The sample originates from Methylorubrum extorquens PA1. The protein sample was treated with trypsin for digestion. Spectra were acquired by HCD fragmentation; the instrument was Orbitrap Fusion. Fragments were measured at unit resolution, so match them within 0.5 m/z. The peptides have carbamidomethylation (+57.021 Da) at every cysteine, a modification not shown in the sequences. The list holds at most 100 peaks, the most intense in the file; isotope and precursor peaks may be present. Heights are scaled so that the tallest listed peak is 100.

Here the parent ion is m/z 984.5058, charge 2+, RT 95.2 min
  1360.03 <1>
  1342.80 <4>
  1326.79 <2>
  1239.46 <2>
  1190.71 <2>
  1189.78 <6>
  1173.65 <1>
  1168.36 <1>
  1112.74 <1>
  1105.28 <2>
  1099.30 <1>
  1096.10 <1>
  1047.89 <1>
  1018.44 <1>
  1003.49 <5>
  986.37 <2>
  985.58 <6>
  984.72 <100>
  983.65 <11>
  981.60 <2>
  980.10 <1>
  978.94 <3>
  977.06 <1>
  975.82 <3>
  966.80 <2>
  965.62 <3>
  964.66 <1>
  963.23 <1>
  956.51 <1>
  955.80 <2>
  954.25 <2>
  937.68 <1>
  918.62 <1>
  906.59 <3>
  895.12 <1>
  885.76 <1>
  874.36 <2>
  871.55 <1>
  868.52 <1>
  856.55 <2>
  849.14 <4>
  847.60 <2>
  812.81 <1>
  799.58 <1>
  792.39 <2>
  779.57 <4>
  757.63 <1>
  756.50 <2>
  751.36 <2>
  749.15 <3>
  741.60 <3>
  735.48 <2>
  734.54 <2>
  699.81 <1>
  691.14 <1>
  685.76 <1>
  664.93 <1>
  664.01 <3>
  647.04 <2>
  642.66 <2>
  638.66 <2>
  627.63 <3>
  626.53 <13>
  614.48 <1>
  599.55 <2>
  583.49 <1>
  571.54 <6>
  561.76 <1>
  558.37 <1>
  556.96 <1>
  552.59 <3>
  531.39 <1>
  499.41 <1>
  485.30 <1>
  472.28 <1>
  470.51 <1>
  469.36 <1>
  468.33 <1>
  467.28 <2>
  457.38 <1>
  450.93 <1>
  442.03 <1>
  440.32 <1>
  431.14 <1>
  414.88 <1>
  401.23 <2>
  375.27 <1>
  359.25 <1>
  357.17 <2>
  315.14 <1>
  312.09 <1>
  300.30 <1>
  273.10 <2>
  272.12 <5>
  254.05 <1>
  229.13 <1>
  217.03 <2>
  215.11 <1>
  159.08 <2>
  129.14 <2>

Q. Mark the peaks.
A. y3 at 359.25, y6 at 626.53, y7 at 741.60, y8 at 856.55, y9 at 1003.49, y10 at 1189.78, y11 at 1326.79, y11++ at 664.01, y13++ at 749.15, y15++ at 849.14, y16++ at 906.59, b3 at 272.12, b5 at 472.28, b7 at 642.66, b8 at 779.57, b9 at 965.62, b10 at 1112.74, b12 at 1342.80, a2 at 129.14, precursor-H2O++ at 975.82, Imm-W at 159.08, y6 M+1 at 627.63, b9 M+1 at 966.80, y10 M+1 at 1190.71

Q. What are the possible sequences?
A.
#1 GVDLSGLHWFDDPVALAR - 0.99

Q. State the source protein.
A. Homoserine dehydrogenase (KEC54_11305, A0AAX3WKY6), residues 53 to 70.

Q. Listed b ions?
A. b3, b5, b7, b8, b9, b10 and b12.